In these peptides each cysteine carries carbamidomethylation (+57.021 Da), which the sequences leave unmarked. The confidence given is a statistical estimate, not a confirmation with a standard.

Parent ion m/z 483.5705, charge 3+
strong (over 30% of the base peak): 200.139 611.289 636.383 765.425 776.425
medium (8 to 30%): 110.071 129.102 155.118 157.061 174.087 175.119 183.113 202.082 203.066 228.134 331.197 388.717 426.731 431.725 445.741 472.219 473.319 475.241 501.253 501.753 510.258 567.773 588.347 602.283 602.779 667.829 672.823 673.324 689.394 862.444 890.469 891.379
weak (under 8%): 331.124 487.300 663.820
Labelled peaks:
y3 +PSK 331.20
y4 +R 487.30
y5 +T 588.35
y6 +T 689.39
y7 +S 776.43
y7(2+) 388.72
y8 +N 890.47
y8(2+) 445.74
y9(2+) +E 510.26
y10(2+) +D 567.77
y11(2+) +S 611.29
y12(2+) +L 667.83
b2 +NL 228.13
y1-H2O 129.10
y9-H2O(2+) 501.25
y11-H2O(2+) 602.28
y11-NH3(2+) 602.78
a2 200.14
int NS-CO 174.09
int NS 202.08
int SD 203.07
int ENS 331.12
y9-H2O(2+) isotope 501.75
Proposed peptides:
1) NLSDENSTTRPSK	99%
Elemental formula: C57H97N19O25
Share of listed intensity explained: 66%
Bonds covered: 10 of 12
Neutral mass: 1447.690 Da
Termini: one end was not made by the enzyme
Order not shown by the fragments: P11-K13

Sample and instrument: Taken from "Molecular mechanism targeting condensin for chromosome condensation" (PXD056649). Sample origin: Saccharomyces cerevisiae. Crosslinking mass spectrometry of recombinant budding yeast proteins to map how the shugoshin Sgo1 binds the condensin subunit Ycg1. Full-length Sgo1 with the condensin holo-complex, and an Sgo1 fragment (350-590) with a Ycg1-Brn1 subcomplex, were crosslinked with BS3 or EDC and the crosslinked bands were digested and analysed. Purified proteins crosslinked with BS3 (or EDC/NHS), resolved by SDS-PAGE, bands reduced, alkylated, digested with GluC plus trypsin or trypsin only; EASY-Spray 50 cm C18 nanoLC, Orbitrap Fusion Lumos, high/high MS and MS2 in Orbitrap. Experimental condition: material: recombinant full-length Sgo1 with condensin holo-complex; treatment: BS3 crosslinking; extract: gel band, GluC then trypsin digest. The proteins underwent trypsin digestion. Measurements were performed with Orbitrap Fusion Lumos as the instrument.